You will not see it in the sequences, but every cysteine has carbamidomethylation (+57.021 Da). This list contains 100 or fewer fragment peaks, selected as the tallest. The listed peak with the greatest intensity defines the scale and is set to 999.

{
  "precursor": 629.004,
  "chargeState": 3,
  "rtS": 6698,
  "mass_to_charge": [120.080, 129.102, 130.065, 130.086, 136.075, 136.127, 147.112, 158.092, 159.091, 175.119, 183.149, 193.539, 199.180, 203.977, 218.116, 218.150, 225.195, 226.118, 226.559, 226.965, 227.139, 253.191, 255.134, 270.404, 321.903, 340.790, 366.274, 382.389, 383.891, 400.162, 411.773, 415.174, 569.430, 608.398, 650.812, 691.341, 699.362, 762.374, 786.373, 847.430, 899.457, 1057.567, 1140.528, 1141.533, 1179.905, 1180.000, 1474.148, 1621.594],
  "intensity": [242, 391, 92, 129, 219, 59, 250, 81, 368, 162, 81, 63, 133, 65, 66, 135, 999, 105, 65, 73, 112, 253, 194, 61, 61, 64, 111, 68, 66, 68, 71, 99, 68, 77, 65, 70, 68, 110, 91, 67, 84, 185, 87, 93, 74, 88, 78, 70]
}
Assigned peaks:
y1+ +K: 147.112
y2+ +A: 218.150
y6+: 691.341
y7+ +A: 762.374
y10+ +YSQ: 1140.528
b2+ +[Delta:H(2)C(2)]-LI: 253.191
b3+ +I: 366.274
b5+ +LE: 608.398
y1-H2O+: 129.102
y1-NH3+: 130.086
a2+: 225.195
imm. Y: 136.075
imm. W: 159.091
y10+ iso1: 1141.533
Sequence: [Delta:H(2)C(2)]-LIILEHYSQASEWAAK
Confidence in the match: fairly confident
Close rivals: none
Residues whose order the peaks leave open: L1-I2, L4-E5, Y7-Q9, S11-A14

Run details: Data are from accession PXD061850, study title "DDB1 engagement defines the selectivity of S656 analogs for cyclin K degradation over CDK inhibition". The sample originates from Homo sapiens. Protein cleavage by trypsin. For these measurements the instrument was Q Exactive HF and fragmentation was done by HCD.